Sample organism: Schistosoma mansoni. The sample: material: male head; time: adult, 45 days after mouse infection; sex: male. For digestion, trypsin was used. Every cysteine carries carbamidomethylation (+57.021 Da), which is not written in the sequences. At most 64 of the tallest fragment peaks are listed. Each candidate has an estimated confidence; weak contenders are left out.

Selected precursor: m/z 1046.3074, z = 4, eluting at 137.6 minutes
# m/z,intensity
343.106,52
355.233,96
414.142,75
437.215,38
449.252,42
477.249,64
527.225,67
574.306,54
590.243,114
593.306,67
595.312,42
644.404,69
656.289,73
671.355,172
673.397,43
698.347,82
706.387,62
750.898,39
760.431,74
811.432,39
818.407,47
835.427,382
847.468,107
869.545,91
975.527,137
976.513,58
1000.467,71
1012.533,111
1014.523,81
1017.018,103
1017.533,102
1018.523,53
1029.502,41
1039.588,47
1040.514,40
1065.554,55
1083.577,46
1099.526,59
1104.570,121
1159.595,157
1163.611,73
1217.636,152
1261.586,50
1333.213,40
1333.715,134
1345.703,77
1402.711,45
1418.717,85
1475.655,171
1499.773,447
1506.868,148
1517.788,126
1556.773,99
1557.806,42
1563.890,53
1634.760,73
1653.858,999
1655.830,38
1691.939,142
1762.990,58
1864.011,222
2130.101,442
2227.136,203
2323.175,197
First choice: IHVENLEPNITTGVPTEFDVITAGAGPPNNSKPKPTVTVK
How sure: 0.90
Formula: C186H301N49O60; Calculated monoisotopic mass: 4181.2008 Da; Explained intensity: 32%; Cleavages seen: 13 of 39; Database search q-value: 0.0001; Precursor neutral mass: 4181.200 Da; Order taken from the database: I1-N5, P8-I10, T11-G13, P15-I21, G24-A25, P27-K32, P33-K34, P35-K40
Peak annotations:
int PTEFD: 590.243
b5: 593.306
y6: 644.404
b6: 706.387
b14-17(2+): 750.898
b7-17: 818.407
b7: 835.427
y8: 869.545
b9-17: 1029.502
b10: 1159.595
y26(2+): 1333.213
b13: 1418.717
b14-18: 1499.773
y14: 1506.868
b14: 1517.788
y15: 1563.890
y17: 1691.939
y18: 1762.990
y19: 1864.011